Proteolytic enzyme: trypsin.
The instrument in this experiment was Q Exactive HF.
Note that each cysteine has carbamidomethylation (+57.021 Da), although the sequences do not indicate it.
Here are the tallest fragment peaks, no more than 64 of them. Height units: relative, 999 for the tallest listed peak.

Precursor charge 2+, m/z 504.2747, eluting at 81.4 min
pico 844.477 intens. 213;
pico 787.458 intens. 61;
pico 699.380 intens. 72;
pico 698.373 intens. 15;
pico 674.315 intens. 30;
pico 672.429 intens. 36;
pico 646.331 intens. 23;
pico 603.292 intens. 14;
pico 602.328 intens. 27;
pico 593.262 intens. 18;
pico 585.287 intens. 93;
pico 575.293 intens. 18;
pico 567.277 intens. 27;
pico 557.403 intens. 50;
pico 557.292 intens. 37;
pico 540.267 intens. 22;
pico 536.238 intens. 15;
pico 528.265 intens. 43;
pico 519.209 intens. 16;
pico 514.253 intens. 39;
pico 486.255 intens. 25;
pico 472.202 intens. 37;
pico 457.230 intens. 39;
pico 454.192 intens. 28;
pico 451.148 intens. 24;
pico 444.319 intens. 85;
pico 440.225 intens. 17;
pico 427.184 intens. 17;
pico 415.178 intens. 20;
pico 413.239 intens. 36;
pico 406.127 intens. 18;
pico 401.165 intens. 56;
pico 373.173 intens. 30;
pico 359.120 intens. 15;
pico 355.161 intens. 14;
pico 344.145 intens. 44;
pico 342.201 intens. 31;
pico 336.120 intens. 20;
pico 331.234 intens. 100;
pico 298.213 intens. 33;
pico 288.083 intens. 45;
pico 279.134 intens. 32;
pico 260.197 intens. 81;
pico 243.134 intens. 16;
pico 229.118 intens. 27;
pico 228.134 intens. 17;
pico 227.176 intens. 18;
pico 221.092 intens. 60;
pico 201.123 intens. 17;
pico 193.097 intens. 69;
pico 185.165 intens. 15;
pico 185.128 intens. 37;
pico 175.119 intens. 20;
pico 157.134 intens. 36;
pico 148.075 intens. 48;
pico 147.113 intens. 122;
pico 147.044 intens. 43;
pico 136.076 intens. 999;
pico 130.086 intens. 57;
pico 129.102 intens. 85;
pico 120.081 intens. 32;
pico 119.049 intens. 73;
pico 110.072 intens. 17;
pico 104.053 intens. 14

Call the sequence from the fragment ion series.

The 2+ precursor at m/z 504.2747 corresponds to a neutral mass of 1006.535 Da.

With water plus a proton (19.018) as the starting point, the y ladder from the C-terminus reads:
y1 147.113: +128.095 = K
y2 260.197: +113.084 = L/I
y3 331.234: +71.037 = A
y4 444.319: +113.085 = L/I
y5 557.403: +113.084 = L/I
y6 672.429: +115.026 = D
y7 787.458: +115.029 = D
y8 844.477: +57.019 = G
From the last y ion to the whole peptide (MH+): 163.07 = Y

The b series is read from the N-terminus and starts from a proton (1.007):
b2 221.092: +220.085 = a gap that may be G + Y (this step gives no order)
b3 336.120: +115.028 = D
b4 451.148: +115.028 = D

The matched sequence, YGDDILAIK, has a theoretical mass of 1006.534 Da. Telling L from I takes more than these masses.

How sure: firm
Annotation: y1 (147.11) | y2 (260.20) | y3 (331.23) | y4 (444.32) | y5 (557.40) | y6 (672.43) | y7 (787.46) | y8 (844.48) | b2 (221.09) | b3 (336.12) | b4 (451.15) | y1-H2O (129.10) | y1-NH3 (130.09) | a2 (193.10) | int(LA-CO) (157.13) | int(LA) (185.13) | int(DI-CO) (201.12) | int(IL) (227.18) | int(DI) (229.12) | int(GDD) (288.08) | int(ILA) (298.21) | int(DIL) (342.20) | int(DDI) (344.15) | int(GDDI) (401.17) | int(DILA) (413.24) | int(DDIL) (457.23) | immonium Y (136.08)